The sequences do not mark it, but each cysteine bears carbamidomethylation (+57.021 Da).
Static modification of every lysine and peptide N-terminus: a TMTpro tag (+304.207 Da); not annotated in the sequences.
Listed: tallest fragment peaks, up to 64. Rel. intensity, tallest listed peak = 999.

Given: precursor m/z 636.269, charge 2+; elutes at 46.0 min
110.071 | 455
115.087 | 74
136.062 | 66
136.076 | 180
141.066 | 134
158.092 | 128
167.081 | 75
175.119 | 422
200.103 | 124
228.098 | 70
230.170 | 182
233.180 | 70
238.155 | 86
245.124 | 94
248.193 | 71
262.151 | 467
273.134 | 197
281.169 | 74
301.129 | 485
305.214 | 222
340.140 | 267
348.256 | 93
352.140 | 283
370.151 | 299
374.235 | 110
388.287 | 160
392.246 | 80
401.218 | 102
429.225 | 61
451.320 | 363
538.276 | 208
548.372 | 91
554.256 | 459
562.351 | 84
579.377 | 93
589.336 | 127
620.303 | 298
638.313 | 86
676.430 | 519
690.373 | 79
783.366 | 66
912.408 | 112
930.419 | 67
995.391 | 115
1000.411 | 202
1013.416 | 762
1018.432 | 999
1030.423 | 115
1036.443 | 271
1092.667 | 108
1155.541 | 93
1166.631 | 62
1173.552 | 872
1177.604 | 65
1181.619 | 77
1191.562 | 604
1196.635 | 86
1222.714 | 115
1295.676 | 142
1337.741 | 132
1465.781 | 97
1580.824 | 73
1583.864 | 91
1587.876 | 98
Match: S(ph)MDYESR - 99%
Matched intensity: 19%
Cleavages seen: 3 of 6
Source protein: Paternally-expressed gene 3 protein (Peg3, A0A8I5Y6D0)
Residues: 171-177
Protein's organism: Rattus norvegicus
Neutral mass: 1270.523 Da
Order not shown by the fragments: S1-D3, Y4-E5
Fragment ions:
175.119  y1
262.151  y2
554.256  y4
158.092  y1-NH3
245.124  y2-NH3
620.303  b3-H3PO4
783.366  b4-H3PO4
912.408  b5-H3PO4
136.076  imm. Y
305.214  tag ion

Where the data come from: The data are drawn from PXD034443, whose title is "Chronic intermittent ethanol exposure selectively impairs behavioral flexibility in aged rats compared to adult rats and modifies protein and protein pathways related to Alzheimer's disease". Source species: Rattus norvegicus. The sample: material: hippocampus; time: aged (70 weeks old at start); extract: phosphopeptide enrichment; tmt mix: ethanol gavage and water gavage rats; fraction: 11. Protein digestion was performed with trypsin. The instrument was Q Exactive HF.